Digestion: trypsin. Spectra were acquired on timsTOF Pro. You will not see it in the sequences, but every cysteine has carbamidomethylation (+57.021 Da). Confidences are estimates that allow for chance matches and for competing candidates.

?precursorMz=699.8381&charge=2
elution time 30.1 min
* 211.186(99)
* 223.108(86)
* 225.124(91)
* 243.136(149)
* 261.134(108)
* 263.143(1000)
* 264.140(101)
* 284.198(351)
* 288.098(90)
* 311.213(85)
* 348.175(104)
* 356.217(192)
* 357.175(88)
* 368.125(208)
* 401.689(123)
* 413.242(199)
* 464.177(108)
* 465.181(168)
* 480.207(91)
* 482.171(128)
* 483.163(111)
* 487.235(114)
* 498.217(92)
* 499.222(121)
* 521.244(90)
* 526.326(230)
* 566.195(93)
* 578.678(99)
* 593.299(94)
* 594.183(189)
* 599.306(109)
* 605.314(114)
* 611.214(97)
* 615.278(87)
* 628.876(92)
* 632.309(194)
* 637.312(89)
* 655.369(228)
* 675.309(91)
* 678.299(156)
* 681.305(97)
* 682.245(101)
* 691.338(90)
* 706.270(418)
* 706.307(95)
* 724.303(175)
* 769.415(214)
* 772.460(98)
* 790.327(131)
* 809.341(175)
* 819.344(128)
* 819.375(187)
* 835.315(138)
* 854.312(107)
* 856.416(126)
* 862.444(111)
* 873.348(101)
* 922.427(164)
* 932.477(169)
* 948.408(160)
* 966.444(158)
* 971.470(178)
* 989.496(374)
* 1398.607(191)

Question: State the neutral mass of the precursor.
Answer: With 1.00728 as the proton mass, (m/z − 1.00728) × 2 = 1397.662 Da.

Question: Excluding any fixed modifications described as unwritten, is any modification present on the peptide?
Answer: Yes, modified as follows: oxidation on M10.

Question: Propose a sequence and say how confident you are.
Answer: AVIELENYGM(ox)PF
ID confidence: confident, 99%
Could also be: none in contention

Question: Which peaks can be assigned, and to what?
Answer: 263.14 -> y2+, 989.50 -> b9+, 284.20 -> b3+, 526.33 -> b5+, 655.37 -> b6+, 769.42 -> b7+, 413.24 -> b4+, 356.22 -> int. IEL, 932.48 -> b8+, 465.18 -> int. YGM(ox)P, 482.17 -> int. NYGM(ox), 464.18 -> int. ENYG, 873.35 -> y7+

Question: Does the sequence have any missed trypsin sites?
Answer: No, none.

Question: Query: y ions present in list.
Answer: y2 and y7.

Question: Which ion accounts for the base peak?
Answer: What appears at m/z 263.143 is y2+, namely the last 2 residues (PF), charge 1+.